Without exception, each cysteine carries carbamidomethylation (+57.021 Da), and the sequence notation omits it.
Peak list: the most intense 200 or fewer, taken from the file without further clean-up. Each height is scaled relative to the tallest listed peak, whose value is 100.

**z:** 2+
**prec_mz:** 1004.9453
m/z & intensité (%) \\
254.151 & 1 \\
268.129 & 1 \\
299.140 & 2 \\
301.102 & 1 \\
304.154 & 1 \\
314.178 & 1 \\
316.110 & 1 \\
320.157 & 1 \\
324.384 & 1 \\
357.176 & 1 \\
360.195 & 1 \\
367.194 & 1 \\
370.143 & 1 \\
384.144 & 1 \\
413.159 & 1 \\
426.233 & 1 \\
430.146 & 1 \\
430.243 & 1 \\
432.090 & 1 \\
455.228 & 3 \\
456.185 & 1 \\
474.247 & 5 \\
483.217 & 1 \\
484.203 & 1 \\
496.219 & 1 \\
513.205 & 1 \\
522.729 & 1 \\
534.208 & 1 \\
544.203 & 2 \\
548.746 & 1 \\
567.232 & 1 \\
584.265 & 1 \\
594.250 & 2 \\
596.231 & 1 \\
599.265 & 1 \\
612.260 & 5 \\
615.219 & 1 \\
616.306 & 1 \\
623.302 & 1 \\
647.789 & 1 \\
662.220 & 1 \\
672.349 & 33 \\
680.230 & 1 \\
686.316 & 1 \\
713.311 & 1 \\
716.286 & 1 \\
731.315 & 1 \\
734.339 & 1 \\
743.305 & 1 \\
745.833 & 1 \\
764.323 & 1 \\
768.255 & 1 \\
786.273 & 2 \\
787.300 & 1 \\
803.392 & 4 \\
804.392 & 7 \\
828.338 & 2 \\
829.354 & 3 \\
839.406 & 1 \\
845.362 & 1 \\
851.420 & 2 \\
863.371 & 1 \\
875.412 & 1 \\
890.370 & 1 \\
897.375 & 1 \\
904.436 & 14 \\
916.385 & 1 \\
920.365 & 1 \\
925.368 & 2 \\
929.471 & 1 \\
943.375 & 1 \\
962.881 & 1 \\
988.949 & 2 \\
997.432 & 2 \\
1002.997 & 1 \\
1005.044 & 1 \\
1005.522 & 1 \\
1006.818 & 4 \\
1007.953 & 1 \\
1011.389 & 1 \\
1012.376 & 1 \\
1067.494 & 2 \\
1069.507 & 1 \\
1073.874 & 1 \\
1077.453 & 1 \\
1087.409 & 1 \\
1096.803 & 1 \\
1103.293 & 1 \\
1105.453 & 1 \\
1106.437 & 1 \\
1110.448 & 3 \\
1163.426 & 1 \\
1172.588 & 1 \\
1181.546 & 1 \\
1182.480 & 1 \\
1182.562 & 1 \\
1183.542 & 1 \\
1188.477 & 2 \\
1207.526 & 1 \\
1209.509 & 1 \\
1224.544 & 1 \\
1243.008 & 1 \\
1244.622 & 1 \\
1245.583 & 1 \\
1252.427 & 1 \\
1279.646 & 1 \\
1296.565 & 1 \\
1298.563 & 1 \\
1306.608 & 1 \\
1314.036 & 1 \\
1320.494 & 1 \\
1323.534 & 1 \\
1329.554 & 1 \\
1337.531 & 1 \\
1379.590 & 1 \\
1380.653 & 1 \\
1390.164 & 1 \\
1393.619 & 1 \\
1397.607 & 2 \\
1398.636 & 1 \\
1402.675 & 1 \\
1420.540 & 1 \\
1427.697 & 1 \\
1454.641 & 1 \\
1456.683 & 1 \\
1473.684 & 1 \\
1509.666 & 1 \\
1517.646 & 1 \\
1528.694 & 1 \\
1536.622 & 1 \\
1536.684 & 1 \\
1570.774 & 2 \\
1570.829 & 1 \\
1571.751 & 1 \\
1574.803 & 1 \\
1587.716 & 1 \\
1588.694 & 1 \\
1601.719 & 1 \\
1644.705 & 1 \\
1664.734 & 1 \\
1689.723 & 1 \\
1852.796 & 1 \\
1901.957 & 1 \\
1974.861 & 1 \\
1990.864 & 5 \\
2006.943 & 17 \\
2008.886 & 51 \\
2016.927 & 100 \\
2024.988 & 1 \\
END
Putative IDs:
1. VGYYETDNYTMPTPAMR [0.99]
Precursor error: +2.7 ppm; Neutral mass: 2007.876 Da; Order taken from the database: V1-G2, P12-T13, P14-R17
Peak assignments: y4 (474.247) | y6 (672.349) | y7 (803.392) | y8 (904.436) | y9 (1067.494) | y10 (1181.546) | y11 (1296.565) | y12 (1397.607) | y14 (1689.723) | y14^2 (845.362) | y15 (1852.796) | b3 (320.157) | b4 (483.217) | b5 (612.260) | b6 (713.311) | b7 (828.338) | b9 (1105.453) | b11 (1337.531) | y12-18 (1379.590) | b5-18 (594.250) | b8-17 (925.368) | b10-18 (1188.477) | b11-17 (1320.494) | b13-18 (1517.646) | a4 (455.228) | a5 (584.265) | a9 (1077.453) | PTPA internal (367.194)

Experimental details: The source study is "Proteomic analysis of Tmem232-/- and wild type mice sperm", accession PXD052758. Source species: Mus musculus. For digestion, trypsin was used. Measurements were performed with timsTOF Pro as the instrument. Processing: isotope clusters collapsed and converted to charge 1; other peaks left as measured.